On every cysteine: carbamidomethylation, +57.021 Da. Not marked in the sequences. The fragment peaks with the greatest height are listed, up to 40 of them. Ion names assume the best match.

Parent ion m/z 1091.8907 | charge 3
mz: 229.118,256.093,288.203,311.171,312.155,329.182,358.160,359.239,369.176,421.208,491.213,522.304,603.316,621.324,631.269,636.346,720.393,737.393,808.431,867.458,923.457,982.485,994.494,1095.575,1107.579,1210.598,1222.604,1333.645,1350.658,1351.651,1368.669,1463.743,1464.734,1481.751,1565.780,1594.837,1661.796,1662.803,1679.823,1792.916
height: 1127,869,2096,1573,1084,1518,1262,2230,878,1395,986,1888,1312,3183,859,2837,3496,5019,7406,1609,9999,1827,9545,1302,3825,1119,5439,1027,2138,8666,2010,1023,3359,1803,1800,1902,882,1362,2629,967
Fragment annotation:
mz,ion
288.203,y2 +LR
359.239,y3 +A
522.304,y4 +Y
636.346,y5 +N
737.393,y6 +T
808.431,y7 +A
923.457,y8 +D
994.494,y9 +A
1107.579,y10 +L
1222.604,y11 +D
1351.651,y12 +E
1464.734,y13 +L
1565.780,y14 +T
1679.823,y15 +N
1792.916,y16 +L
421.208,b3 +KYE
621.324,b5 +TV
720.393,b6 +V
867.458,b7 +F
982.485,b8 +D
1095.575,b9 +L
1210.598,b10 +D
1368.669,b12 +GT
1481.751,b13 +L
1594.837,b14 +L
1333.645,y12-H2O
1662.803,y15-NH3
603.316,b5-H2O
1350.658,b12-H2O
1463.743,b13-H2O
229.118,int(DL)
311.171,int(LNT-H2O)
329.182,int(LNT)
358.160,int(LED)
491.213,int(FDLD)
Peptide call: KYETVVFDLDGTLLNTLEDLADATNYALR
Confidence: high
Could also be: none
Calculated monoisotopic mass: 3272.6453 Da; Precursor error: +1.5 ppm; Share of listed intensity explained: 96%; Residues whose order the peaks leave open: K1-E3, T4-V5, G11-T12, L28-R29

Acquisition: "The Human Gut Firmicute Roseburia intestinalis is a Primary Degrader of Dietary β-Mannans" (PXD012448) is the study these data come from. Taxonomy: Roseburia intestinalis L1-82. Recorded for this sample: strain: L1-82; genome: PRJNA30005; medium: YCFA with 0.5% glucose; time: mid-exponential phase. Cleavage enzyme: trypsin. Tandem mass spectra were obtained on Q Exactive by means of HCD fragmentation.